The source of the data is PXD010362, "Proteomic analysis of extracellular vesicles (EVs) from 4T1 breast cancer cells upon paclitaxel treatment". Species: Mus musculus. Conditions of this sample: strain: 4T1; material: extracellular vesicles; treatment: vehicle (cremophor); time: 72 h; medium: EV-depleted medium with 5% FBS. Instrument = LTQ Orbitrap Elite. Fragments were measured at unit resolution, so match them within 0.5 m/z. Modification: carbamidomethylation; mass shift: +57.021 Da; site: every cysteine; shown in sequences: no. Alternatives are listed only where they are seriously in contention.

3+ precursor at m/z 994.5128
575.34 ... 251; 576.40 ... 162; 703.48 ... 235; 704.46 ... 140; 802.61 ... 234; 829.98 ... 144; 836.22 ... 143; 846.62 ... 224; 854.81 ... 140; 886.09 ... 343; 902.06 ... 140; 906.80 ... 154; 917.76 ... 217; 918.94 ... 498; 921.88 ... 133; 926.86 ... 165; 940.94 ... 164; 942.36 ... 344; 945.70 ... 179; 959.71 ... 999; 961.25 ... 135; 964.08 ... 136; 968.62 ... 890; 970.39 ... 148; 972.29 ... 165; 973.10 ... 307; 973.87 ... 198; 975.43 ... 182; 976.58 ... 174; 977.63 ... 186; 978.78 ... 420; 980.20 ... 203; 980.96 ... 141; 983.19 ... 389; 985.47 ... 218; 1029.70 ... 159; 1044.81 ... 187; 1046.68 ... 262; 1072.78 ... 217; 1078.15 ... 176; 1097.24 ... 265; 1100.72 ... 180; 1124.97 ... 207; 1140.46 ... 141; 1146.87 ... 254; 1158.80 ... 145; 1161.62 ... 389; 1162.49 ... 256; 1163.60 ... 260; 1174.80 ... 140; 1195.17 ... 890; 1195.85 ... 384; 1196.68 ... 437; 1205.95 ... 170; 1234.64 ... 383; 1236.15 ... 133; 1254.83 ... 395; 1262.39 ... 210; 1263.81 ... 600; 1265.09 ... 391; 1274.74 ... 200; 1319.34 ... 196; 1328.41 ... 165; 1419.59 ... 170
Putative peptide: unidentified